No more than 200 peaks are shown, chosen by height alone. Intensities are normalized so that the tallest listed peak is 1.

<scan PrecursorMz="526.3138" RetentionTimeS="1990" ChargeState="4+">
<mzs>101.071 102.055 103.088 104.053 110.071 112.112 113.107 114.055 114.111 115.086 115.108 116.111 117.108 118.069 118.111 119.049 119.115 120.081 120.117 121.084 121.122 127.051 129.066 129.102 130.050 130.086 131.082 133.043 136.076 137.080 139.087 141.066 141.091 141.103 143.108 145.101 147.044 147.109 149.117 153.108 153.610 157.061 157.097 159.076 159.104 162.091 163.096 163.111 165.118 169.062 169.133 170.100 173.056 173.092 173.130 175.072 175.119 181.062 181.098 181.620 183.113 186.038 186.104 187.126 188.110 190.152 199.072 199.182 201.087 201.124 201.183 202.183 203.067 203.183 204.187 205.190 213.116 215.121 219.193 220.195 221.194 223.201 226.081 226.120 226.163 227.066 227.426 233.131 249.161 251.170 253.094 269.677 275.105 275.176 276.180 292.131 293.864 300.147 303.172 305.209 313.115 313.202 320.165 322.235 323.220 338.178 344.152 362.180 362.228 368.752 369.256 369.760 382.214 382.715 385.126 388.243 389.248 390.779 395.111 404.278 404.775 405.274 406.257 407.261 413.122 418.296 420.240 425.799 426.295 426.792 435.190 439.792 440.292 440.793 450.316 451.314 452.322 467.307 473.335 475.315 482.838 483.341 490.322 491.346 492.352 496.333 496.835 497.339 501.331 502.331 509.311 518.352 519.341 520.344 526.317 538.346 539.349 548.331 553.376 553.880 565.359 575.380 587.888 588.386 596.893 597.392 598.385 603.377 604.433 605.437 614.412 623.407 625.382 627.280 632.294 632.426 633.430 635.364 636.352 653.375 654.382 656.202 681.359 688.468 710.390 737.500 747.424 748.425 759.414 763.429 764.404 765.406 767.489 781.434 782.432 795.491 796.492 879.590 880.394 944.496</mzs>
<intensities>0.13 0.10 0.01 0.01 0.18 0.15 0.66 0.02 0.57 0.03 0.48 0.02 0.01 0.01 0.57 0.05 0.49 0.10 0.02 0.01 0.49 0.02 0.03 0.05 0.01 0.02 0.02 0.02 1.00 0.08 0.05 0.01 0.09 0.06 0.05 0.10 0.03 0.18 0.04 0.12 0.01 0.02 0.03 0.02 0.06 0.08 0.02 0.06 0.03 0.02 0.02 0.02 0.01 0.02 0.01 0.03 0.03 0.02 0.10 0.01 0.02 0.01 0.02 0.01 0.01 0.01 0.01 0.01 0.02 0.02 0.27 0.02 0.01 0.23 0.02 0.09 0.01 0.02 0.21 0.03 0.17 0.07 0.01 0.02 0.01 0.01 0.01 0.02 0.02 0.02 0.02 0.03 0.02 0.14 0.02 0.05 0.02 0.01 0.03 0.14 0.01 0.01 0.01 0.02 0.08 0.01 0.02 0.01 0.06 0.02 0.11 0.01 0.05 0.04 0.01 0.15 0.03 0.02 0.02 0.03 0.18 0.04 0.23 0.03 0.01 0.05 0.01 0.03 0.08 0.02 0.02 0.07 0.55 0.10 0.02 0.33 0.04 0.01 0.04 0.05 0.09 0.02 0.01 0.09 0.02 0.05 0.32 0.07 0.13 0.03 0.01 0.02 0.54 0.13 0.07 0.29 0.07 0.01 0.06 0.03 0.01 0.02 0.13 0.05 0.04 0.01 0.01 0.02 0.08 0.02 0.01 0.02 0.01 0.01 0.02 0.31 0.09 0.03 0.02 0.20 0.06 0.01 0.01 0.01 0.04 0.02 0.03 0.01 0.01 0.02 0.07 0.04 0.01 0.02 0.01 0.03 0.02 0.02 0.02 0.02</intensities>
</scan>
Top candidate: (itraq8)-K(itraq8)AAIISAEGDSK(itraq8)
How sure: 90%
Competing matches: nothing close
PTMs: an iTRAQ 8-plex tag on the N-terminus, an iTRAQ 8-plex tag on K1 and an iTRAQ 8-plex tag on K12
Mass error: -11.9 ppm
Explained intensity: 44%
Protein match: Prohibitin (PHB1, A0A452ECC6)
Taxon: Capra hircus
Identified fragments:
102.055 → imm(E)
113.107 → reporter ion
114.111 → reporter ion
115.108 → reporter ion
116.111 → reporter ion
117.108 → reporter ion
118.111 → reporter ion
119.115 → reporter ion
120.117 → reporter ion
121.122 → reporter ion
226.163 → y1(2+)
269.677 → y2(2+)
305.209 → whole tag
369.256 → b1(2+)
369.760 → b1(2+) iso1
404.775 → b2(2+)
405.274 → b2(2+) iso1
440.292 → b3(2+)
440.793 → b3(2+) iso1
451.314 → y1
452.322 → y1 iso1
496.835 → b4(2+)
497.339 → b4(2+) iso1
526.317 → precursor(4+)
538.346 → y2
539.349 → y2 iso1
553.376 → b5(2+)
553.880 → b5(2+) iso1
587.888 → b6-H2O(2+)
588.386 → b6-H2O(2+) iso1
596.893 → b6(2+)
597.392 → b6(2+) iso1
623.407 → b7-H2O(2+)
635.364 → y3-H2O
636.352 → y3-NH3
653.375 → y3
654.382 → y3 iso1
710.390 → y4
737.500 → b1
879.590 → b3

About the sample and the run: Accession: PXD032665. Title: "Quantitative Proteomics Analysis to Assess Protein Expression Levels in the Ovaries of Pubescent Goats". The sample was taken from Capra hircus. Recorded for this sample: strain: Anhui white goat; material: ovary; itraq mix: prepubertal and pubertal ovaries. Peptides were produced with trypsin as the protease. Instrument: Q Exactive HF.